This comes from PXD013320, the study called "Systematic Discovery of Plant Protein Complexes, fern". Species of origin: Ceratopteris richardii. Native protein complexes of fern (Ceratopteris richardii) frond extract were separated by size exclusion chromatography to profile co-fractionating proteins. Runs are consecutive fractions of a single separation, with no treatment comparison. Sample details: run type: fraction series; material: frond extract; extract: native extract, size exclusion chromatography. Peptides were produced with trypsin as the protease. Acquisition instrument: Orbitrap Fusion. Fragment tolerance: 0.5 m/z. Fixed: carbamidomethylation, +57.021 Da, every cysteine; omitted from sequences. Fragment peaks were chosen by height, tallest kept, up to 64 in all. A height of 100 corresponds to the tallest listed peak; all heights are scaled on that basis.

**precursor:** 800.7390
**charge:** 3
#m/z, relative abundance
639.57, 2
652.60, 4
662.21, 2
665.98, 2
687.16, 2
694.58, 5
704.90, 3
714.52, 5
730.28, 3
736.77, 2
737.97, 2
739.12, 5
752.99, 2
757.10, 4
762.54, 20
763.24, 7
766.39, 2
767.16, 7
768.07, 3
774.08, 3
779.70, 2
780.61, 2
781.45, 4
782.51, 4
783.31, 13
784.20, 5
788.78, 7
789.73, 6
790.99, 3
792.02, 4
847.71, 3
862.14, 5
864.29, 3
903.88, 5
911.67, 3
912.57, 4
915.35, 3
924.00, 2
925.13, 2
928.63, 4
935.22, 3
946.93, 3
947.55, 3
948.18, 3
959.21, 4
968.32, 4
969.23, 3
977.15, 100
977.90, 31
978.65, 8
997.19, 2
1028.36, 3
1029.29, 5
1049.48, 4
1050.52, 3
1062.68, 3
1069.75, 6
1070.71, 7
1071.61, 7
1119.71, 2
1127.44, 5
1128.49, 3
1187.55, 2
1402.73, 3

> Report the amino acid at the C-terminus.
K, that is, lysine.

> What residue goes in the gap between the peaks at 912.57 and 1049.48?
Subtraction gives 136.91, which matches the residue mass of histidine (H) (137.06).

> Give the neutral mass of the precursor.
2399.195 Da; that is (m/z − 1.00728) times 3.

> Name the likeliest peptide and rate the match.
DFGKPGALLVESHHDNEFFLK [confident]

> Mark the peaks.
y17++ at 977.15; y20+++ at 762.54; y7 at 912.57; y8 at 1049.48; y8 13C at 1050.52; y11 at 1402.73

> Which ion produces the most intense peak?
The ion y17++ gives the peak at m/z 977.15; it corresponds to the last 17 residues (PGALLVESHHDNEFFLK), charge 2+.

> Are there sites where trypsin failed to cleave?
Zero.

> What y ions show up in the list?
y7, y8, y11, y17 and y20.